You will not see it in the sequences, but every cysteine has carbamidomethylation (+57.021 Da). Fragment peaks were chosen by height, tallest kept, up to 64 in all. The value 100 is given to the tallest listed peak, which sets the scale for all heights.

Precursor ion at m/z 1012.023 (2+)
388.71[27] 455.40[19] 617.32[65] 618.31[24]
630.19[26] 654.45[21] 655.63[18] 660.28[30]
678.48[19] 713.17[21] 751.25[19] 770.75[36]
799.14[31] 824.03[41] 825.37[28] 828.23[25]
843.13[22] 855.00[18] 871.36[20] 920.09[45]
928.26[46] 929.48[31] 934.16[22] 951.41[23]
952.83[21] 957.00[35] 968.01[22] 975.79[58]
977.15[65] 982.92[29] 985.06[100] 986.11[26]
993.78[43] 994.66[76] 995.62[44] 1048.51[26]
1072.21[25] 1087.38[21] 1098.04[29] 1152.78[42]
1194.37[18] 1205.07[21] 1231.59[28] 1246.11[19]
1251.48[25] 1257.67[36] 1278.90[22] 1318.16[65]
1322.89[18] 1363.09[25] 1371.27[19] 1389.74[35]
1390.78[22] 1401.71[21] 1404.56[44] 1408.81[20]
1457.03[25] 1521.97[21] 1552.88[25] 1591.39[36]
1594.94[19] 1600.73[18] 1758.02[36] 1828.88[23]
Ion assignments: y5 (617.32); y5 isotope (618.31); a7 (678.48); y18-H2O++ (952.83); b10 (993.78); y13 (1404.56)
Sequence: TGSLLFSSSLQDAVALEER
Assignment confidence: 60%
Competing matches: none close
Neutral mass: 2022.031 Da

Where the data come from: Biological source: Ceratopteris richardii. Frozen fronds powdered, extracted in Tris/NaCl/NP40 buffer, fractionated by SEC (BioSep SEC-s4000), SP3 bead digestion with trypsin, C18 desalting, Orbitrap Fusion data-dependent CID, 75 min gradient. Experimental condition: run type: fraction series; material: frond extract; extract: native extract, size exclusion chromatography. The digest was prepared with trypsin. Spectra from Orbitrap Fusion. Low-resolution MS/MS; allow 0.5 m/z on fragment masses.